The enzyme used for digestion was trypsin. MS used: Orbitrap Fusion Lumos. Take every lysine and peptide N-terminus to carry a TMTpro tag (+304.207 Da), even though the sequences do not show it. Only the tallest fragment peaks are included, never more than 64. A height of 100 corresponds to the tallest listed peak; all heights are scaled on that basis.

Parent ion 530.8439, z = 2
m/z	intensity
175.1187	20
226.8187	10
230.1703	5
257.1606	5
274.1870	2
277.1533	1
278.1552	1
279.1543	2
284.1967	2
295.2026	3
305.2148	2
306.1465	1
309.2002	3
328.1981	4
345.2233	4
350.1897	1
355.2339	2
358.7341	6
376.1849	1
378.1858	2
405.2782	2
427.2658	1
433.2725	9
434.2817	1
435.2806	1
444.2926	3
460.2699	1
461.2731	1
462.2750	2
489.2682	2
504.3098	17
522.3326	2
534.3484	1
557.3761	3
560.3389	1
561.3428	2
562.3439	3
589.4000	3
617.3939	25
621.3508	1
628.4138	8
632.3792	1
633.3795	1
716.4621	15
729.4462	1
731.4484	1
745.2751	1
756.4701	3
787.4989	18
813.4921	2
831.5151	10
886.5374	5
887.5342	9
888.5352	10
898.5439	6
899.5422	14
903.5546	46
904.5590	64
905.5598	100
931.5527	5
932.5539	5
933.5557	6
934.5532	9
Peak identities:
617.3939	b3
175.1187	y1
787.4989	b5
504.3098	b2
716.4621	b4
433.2725	b1
628.4138	y6
257.1606	y2-NH3
345.2233	y3
328.1981	y3-NH3
444.2926	y4
557.3761	y5
589.4000	a3
305.2148	cleaved tag
405.2782	a1
284.1967	int AIV
522.3326	precursor-NH3++
274.1870	y2
355.2339	int AIVA
427.2658	y4-NH3
What it could be:
* QAIVAVR: very strong
Modified residues: only the fixed ones; Elemental formula: C41[13C]7H86N12[15N]2O12; Intensity explained: 29%; Neutral mass: 1059.673 Da